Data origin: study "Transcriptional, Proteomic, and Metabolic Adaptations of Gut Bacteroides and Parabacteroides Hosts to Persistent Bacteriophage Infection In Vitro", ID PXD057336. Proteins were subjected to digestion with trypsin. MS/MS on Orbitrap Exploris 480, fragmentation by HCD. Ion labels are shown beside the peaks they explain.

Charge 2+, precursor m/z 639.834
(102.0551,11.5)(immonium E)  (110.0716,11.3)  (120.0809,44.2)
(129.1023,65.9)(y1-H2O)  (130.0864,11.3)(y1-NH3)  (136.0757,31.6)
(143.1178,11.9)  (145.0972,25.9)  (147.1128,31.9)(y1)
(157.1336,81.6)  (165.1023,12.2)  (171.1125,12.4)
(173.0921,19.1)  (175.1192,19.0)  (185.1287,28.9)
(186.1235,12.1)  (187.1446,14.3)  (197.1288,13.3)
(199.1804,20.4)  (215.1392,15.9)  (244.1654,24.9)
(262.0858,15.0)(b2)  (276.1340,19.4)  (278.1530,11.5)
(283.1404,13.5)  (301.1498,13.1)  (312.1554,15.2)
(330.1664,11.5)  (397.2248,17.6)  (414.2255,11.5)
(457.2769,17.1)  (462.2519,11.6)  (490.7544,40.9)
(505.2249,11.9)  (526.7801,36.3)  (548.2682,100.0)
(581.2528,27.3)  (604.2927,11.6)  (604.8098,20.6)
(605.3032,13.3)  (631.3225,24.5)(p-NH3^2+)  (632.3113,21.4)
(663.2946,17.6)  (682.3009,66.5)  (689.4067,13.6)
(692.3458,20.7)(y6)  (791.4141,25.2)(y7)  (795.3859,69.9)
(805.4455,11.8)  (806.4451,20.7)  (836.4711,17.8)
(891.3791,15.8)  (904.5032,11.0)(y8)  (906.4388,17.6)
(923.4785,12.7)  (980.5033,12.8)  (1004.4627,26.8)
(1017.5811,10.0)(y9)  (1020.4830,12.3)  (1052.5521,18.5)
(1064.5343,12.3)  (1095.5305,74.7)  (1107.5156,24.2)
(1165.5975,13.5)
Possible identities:
  NM[+15.9949]LIVESLTDK [90%]
Modified residues: oxidation on M2 | Formula: C54H95N13O20S | Monoisotopic mass: 1277.6537 Da | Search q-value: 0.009 | Residues the ladder does not order: N1-M2, E6-D10